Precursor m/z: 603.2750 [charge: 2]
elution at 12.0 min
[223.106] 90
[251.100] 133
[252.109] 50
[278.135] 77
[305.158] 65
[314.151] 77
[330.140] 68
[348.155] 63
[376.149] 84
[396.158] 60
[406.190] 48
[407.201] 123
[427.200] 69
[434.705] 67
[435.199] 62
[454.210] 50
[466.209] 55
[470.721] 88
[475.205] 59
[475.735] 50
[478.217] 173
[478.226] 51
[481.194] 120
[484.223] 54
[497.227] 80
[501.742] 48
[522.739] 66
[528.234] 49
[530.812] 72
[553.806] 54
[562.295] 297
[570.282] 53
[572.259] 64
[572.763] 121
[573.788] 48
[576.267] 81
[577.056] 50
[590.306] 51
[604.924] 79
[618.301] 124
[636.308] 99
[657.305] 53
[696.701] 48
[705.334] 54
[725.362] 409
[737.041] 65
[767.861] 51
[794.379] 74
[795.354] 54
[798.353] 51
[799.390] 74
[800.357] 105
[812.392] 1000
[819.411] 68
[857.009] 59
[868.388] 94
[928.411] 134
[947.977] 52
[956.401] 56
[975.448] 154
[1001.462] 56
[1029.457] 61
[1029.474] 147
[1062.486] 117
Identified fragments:
ion	m/z
y3	278.14
y4	406.19
y5	562.30
y6	725.36
y7	812.39
y8	975.45
y9	1062.49
b4	481.19
b6	800.36
b7	928.41
b8	1029.46
y7-H2O	794.38
y7-NH3	795.35
y9-H2O^2+	522.74
b3-H2O	376.15
a8	1001.46
internal-SY-CO	223.11
internal-SY	251.10
internal-SYR	407.20
Potential peptides: {"(ac)-TSYSYRQTSA": 0.99}
Mods: acetylation on the N-terminus | Chemical formula: C51H76N14O20 | Monoisotopic mass: 1204.5360 Da | Precursor error: -0.5 ppm | Explained intensity: 51% | Backbone bonds with an ion: 8 of 9 | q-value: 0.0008 | Protein match: Keratin, type I cytoskeletal 19 (Krt19, P19001) | Order not fixed by the main ion series: S9-A10

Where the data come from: Source species: Mus musculus. Sample details: material: pancreas; extract: endogenous peptide extract. No protease was used to prepare these peptides. Measurements were performed with timsTOF HT as the instrument.